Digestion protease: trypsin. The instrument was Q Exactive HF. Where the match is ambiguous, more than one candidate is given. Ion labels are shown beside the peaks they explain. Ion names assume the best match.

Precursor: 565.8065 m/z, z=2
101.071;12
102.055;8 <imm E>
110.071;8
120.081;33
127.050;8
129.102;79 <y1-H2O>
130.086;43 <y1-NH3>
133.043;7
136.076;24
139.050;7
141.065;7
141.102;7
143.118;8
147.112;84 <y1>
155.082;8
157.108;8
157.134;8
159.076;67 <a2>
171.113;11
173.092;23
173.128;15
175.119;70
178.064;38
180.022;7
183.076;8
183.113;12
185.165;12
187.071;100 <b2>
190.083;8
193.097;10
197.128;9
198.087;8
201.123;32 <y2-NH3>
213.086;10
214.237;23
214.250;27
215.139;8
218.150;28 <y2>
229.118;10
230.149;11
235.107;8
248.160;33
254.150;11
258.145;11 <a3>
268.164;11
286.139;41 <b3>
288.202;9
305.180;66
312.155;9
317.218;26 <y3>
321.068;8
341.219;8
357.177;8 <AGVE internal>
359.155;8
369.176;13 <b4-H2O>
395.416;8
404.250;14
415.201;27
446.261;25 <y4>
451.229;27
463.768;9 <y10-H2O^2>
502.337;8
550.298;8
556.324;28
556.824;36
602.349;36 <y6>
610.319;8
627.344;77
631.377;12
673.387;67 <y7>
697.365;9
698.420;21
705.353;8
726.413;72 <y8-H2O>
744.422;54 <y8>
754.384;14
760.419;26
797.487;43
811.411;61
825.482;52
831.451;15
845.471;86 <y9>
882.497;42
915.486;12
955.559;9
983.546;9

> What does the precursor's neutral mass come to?
1129.598 Da = 2 × (m/z − 1.00728).

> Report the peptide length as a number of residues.
A total of 12 residues.

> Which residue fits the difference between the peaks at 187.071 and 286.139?
Gap of 99.068 observed, consistent with residue mass 99.068 for valine (V).

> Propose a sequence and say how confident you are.
DAVTAAGVEVAK
How sure: 0.99

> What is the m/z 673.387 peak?
m/z 673.387 is due to y7, that is, the last 7 residues (AGVEVAK), charge 1+.

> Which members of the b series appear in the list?
b2 and b3.

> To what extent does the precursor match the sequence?
Referenced to the computed m/z of 565.8062, the error is +0.5 ppm.